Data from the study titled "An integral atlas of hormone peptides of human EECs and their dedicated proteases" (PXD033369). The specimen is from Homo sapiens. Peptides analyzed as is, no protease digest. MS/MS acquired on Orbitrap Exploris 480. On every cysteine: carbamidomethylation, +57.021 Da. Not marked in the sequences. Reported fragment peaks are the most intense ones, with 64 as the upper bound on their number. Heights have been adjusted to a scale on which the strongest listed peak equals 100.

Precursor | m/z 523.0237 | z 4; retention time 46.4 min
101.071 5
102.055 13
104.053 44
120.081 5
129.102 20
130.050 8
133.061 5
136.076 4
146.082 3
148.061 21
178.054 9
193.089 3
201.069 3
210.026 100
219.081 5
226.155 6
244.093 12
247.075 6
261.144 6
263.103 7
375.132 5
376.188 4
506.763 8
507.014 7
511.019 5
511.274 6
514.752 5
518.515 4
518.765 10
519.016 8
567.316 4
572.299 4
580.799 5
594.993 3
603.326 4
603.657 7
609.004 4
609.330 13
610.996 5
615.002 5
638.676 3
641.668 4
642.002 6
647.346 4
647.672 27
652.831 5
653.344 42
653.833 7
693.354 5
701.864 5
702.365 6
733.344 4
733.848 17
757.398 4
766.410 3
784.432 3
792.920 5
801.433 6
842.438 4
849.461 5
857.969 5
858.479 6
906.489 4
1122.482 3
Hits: {"MDQLAKELTAEKRLEGQE": "probable, 90%"}
Chemical formula: C87H149N25O32S | Theoretical neutral mass: 2088.0521 Da | Bonds covered: 7 of 17 | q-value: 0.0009
What each peak is:
101.071 5 imm Q
102.055 13 imm E
104.053 44 imm M
120.081 5 unassigned
129.102 20 unassigned
130.050 8 y1-H2O
133.061 5 unassigned
136.076 4 unassigned
146.082 3 unassigned
148.061 21 y1
178.054 9 unassigned
193.089 3 unassigned
201.069 3 unassigned
210.026 100 unassigned
219.081 5 a2
226.155 6 unassigned
244.093 12 unassigned
247.075 6 b2
261.144 6 unassigned
263.103 7 unassigned
375.132 5 b3
376.188 4 unassigned
506.763 8 b9-H2O^2
507.014 7 unassigned
511.019 5 unassigned
511.274 6 unassigned
514.752 5 unassigned
518.515 4 precursor-H2O^4
518.765 10 precursor-NH3^4
519.016 8 precursor-NH3^4 M+1
567.316 4 unassigned
572.299 4 unassigned
580.799 5 y10^2
594.993 3 unassigned
603.326 4 unassigned
603.657 7 unassigned
609.004 4 unassigned
609.330 13 unassigned
610.996 5 unassigned
615.002 5 y16^3
638.676 3 unassigned
641.668 4 unassigned
642.002 6 unassigned
647.346 4 unassigned
647.672 27 unassigned
652.831 5 unassigned
653.344 42 y17^3
653.833 7 unassigned
693.354 5 y12-NH3^2
701.864 5 y12^2
702.365 6 y12^2 M+1
733.344 4 unassigned
733.848 17 unassigned
757.398 4 y13-NH3^2
766.410 3 unassigned
784.432 3 unassigned
792.920 5 y14-NH3^2
801.433 6 y14^2
842.438 4 y7-NH3
849.461 5 y15-NH3^2
857.969 5 y15^2
858.479 6 unassigned
906.489 4 unassigned
1122.482 3 unassigned